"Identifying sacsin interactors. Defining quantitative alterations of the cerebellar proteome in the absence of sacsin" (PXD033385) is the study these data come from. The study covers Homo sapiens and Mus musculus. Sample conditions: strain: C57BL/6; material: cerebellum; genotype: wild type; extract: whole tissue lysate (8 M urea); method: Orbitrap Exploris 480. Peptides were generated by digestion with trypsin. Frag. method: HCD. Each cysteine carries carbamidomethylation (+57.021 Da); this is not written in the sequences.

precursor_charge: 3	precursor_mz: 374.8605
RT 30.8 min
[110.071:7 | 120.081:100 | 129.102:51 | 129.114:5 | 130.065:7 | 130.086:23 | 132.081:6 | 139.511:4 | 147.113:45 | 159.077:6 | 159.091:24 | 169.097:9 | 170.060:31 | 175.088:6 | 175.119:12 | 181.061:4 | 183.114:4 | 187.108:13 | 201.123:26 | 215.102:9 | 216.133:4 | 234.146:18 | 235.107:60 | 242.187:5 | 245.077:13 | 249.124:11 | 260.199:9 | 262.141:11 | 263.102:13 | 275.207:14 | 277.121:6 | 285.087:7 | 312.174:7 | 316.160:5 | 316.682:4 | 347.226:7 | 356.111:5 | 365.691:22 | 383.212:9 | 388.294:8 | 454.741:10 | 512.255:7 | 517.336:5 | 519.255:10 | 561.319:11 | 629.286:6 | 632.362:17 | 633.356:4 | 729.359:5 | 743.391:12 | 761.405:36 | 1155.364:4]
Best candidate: VDFEDEIKK - firm
Modifications: none
Elemental formula: C50H79N11O18
Calculated monoisotopic mass: 1121.5605 Da
Error: -0.7 ppm
Explained intensity: 61%
Bond coverage: 8 of 8
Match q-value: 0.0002
Peak assignments: 147.113 is y1; 275.207 is y2; 388.294 is y3; 517.336 is y4; 632.362 is y5; 316.682 is y5^2+; 761.405 is y6; 454.741 is y7^2+; 512.255 is y8^2+; 215.102 is b2; 129.102 is y1-H2O; 130.086 is y1-NH3; 743.391 is y6-H2O; 187.108 is a2; 235.107 is int(DF-CO); 242.187 is int(IK); 245.077 is int(ED); 249.124 is int(FE-CO); 263.102 is int(DF); 277.121 is int(FE); 120.081 is imm. F